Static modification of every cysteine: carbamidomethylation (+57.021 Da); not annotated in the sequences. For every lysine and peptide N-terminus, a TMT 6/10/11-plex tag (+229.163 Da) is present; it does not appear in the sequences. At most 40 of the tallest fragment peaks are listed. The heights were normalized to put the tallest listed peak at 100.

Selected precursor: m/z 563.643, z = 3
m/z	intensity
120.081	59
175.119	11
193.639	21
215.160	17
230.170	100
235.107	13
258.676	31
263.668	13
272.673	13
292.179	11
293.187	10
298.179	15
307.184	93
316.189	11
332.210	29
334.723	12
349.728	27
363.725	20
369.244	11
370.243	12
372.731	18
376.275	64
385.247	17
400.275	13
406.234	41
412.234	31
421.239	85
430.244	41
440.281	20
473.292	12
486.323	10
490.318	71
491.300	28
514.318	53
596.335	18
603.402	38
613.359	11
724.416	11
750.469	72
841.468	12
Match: RAS[Phospho]LSDIGFGK
Chance of being right: 55%
Not ruled out: RASLS[Phospho]DIGFGK, probability 40%
The peaks do not settle the modification site.
Precursor neutral mass: 1687.907 Da
Fragment matches for the leading candidate:
120.081	59	imm F
175.119	11	?
193.639	21	b1 2+
215.160	17	?
230.170	100	intact tag
235.107	13	?
258.676	31	?
263.668	13	b3-H3PO4 2+
272.673	13	?
292.179	11	?
293.187	10	?
298.179	15	?
307.184	93	?
316.189	11	?
332.210	29	?
334.723	12	?
349.728	27	?
363.725	20	b5-H3PO4 2+
369.244	11	?
370.243	12	?
372.731	18	?
376.275	64	y1
385.247	17	?
400.275	13	?
406.234	41	?
412.234	31	?
421.239	85	b6-H3PO4 2+
430.244	41	?
440.281	20	b2-NH3
473.292	12	?
486.323	10	?
490.318	71	?
491.300	28	?
514.318	53	?
596.335	18	?
603.402	38	?
613.359	11	?
724.416	11	?
750.469	72	y5
841.468	12	b6-H3PO4

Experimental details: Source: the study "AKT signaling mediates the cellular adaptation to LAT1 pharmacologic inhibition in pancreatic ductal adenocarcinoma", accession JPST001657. The sample originates from Homo sapiens. Proteolysis: trypsin. Acquired on Q Exactive.